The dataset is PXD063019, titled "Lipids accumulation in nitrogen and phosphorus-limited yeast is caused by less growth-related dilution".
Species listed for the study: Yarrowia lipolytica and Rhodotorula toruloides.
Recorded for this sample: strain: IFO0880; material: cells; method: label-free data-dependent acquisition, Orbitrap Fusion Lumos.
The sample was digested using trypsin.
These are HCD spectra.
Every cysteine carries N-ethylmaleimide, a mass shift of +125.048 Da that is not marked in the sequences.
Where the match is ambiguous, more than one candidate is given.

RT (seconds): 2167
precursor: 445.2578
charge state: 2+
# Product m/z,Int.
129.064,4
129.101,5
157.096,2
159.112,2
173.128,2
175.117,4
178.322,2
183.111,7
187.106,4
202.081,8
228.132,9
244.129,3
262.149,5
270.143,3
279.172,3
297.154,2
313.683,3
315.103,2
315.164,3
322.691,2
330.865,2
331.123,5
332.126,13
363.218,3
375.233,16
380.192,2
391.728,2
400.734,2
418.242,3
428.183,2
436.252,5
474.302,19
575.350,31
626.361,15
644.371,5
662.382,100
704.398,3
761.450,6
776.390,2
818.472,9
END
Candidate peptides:
1) AGVSTVLSR (very strong)
Mods: none
Elemental formula: C37H68N12O13
Monoisotopic mass: 888.5029 Da
Precursor error: -2.1 ppm
Matched intensity: 75%
Bonds covered: 8 of 8
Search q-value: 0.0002
Residues whose order the peaks leave open: none
Fragment annotation: {"y1": 175.117, "y2": 262.149, "y3": 375.233, "y4": 474.302, "y5": 575.350, "y6": 662.382, "y7": 761.450, "y8": 818.472, "b2": 129.064, "b3": 228.132, "b4": 315.164, "y5-H2O 2+": 279.172, "y6-H2O": 644.371, "y6-H2O 2+": 322.691, "y8-H2O 2+": 400.734, "b4-H2O": 297.154, "precursor-H2O 2+": 436.252, "int(GV-CO)": 129.101, "int(GV)": 157.096, "int(VS-CO)": 159.112, "int(VS)": 187.106, "int(GVS)": 244.129}